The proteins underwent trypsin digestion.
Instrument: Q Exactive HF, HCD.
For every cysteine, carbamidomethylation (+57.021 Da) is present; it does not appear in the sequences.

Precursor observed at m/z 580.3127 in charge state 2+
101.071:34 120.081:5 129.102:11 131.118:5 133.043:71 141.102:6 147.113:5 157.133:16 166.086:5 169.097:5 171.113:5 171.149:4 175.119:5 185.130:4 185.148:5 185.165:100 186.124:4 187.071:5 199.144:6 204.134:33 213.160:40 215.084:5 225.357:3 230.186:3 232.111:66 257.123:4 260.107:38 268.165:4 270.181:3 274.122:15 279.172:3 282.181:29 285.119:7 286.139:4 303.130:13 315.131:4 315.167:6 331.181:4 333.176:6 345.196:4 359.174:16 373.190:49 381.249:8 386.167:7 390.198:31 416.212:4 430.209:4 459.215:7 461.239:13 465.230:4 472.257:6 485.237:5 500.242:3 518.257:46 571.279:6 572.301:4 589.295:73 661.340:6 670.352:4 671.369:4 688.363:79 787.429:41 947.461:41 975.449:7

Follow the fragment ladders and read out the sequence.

Precursor m/z 580.3127, charge 2+, neutral mass 1158.611 Da.

The y-ion series, read from the C-terminus, with a start of 19.018 (water plus a proton):
y1 147.113: +128.095 = K
y2 204.134: +57.021 = G
y3 333.176: +129.042 = E
y4 390.198: +57.022 = G
y5 461.239: +71.041 = A
y6 518.257: +57.018 = G
y7 589.295: +71.038 = A
y8 688.363: +99.068 = V
y9 787.429: +99.066 = V
y10 947.461: +160.032 = C(+57.02)
Delta (MH+ - last y): 212.16 = a gap consistent with L/I + V

The b series is read from the N-terminus and starts from a proton (1.007):
b2 213.160: +212.153 = a gap consistent with L/I + V
b3 373.190: +160.030 = C(+57.02)
b4 472.257: +99.067 = V

These steps get as far as {212.153}CVVAGAGEGK, leaving the gaps open.

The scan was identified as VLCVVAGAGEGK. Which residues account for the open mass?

212.153: VL, 212.152 by calculation
Whole peptide: calculated 1158.607 Da, measured 1158.611.

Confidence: 0.99
Matched peaks: a2 185.165 | y8 688.363 | y7 589.295 | imm C(cam) 133.043 | internal-CV-CO 232.111 | b3 373.190 | y6 518.257 | y10 947.461 | y9 787.429 | b2 213.160 | internal-CV 260.107 | y2 204.134 | y4 390.198 | internal-CVV 359.174 | internal-LC 274.122 | y5 461.239 | y1-H2O 129.102 | b4 472.257 | y7-H2O 571.279 | y3-H2O 315.167 | y3 333.176 | internal-VV 199.144 | internal-GE 187.071 | y1 147.113 | internal-VA 171.113 | y8-H2O 670.352 | a3 345.196 | y2-H2O 186.124 | y10-H2O++ 465.230 | internal-CVVA 430.209 | internal-VV-CO 171.149 | internal-GAGE 315.131 | internal-AGAG 257.123 | y6-H2O 500.242 | internal-VVA 270.181